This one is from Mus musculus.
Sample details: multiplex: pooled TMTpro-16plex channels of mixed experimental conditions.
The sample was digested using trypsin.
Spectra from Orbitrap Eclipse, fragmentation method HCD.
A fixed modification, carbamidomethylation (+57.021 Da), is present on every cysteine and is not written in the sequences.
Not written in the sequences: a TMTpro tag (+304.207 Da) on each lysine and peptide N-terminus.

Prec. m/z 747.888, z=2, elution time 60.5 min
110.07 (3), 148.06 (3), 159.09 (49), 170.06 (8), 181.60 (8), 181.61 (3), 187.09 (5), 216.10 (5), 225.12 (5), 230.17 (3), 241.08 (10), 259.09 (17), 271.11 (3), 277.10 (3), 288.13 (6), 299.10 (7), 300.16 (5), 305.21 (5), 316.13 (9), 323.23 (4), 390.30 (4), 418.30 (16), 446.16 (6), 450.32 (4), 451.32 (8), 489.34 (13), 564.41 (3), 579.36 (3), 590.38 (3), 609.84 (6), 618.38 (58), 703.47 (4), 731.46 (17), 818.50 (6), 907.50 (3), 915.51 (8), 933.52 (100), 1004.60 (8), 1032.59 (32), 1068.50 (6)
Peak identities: {"148.06": "y1", "159.09": "Imm-W", "259.09": "y2-H2O", "277.10": "y2", "288.13": "int. WE-CO", "305.21": "cleaved tag", "316.13": "int. WE", "390.30": "a1", "418.30": "b1", "489.34": "b2", "590.38": "a3", "618.38": "b3", "703.47": "a4", "731.46": "b4", "818.50": "b5", "915.51": "b6-H2O", "933.52": "b6", "1004.60": "a7", "1032.59": "b7"}
Call: LAEISDVWEE, probability 99%
Modifications: only the fixed ones
Theoretical neutral mass: 1493.7574 Da
Bonds covered: 9 of 9
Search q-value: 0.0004
Source protein: Spectrin beta chain, non-erythrocytic 1 (Sptbn1, Q62261)
Protein positions: 1037-1046
Species: Mus musculus
Observed mass: 1493.761 Da